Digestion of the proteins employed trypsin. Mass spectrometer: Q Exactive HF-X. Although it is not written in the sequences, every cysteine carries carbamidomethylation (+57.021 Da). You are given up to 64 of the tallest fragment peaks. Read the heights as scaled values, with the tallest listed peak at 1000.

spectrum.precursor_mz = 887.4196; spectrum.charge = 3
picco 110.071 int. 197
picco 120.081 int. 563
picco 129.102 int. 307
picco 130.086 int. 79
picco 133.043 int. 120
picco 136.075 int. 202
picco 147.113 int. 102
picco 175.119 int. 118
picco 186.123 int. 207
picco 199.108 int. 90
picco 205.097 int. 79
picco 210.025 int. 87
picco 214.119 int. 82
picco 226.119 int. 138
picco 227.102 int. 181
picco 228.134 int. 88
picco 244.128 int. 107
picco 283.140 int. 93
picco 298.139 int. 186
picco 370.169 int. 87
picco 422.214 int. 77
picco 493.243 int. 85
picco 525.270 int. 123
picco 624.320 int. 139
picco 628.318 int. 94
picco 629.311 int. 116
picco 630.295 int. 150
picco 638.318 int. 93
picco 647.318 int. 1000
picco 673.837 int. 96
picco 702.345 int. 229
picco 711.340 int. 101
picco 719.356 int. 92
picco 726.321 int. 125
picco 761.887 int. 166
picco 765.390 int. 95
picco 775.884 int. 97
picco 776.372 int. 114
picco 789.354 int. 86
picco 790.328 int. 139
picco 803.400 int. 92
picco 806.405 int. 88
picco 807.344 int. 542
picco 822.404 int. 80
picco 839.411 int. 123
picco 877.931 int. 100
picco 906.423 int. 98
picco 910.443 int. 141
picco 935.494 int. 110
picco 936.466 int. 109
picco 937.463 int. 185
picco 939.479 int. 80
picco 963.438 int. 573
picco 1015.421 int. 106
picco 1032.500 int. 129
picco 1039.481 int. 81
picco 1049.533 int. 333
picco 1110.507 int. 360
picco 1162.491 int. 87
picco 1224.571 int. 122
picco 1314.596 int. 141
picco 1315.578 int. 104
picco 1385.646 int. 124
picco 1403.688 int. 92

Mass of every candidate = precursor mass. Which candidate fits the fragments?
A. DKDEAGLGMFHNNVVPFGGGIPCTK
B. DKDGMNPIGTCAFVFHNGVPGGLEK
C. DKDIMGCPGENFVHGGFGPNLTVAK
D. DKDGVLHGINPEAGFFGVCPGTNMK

Chosen: D (DKDGVLHGINPEAGFFGVCPGTNMK). Looking at matched b and y ions, we get 4 for A, 2 for B, 2 for C and 21 for D.

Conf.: very high, 99%
Peaks accounted for:
| m/z | ion |
|---|---|
| 110.071 | imm. H |
| 120.081 | imm. F |
| 129.102 | y(1)-18 |
| 130.086 | y(1)-17 |
| 133.043 | imm. C(cam) |
| 147.113 | y(1) |
| 205.097 | internal-GF |
| 226.119 | b(2)-18 |
| 227.102 | b(2)-17 |
| 228.134 | internal-IN |
| 244.128 | b(2) |
| 298.139 | internal-PEA |
| 370.169 | internal-PGTN |
| 422.214 | internal-HGIN |
| 493.243 | y(4) |
| 525.270 | b(10)^2+ |
| 629.311 | y(6)-18 |
| 630.295 | y(6)-17 |
| 638.318 | b(12)^2+ |
| 647.318 | y(6) |
| 673.837 | b(13)^2+ |
| 702.345 | b(14)^2+ |
| 765.390 | b(7) |
| 775.884 | b(15)^2+ |
| 790.328 | y(7)-17 |
| 807.344 | y(7) |
| 822.404 | b(8) |
| 877.931 | b(17)^2+ |
| 906.423 | y(8) |
| 935.494 | b(9) |
| 963.438 | y(9) |
| 1032.500 | b(10)-17 |
| 1049.533 | b(10) |
| 1110.507 | y(10) |
| 1314.596 | y(12) |
| 1385.646 | y(13) |
| 1403.688 | b(14) |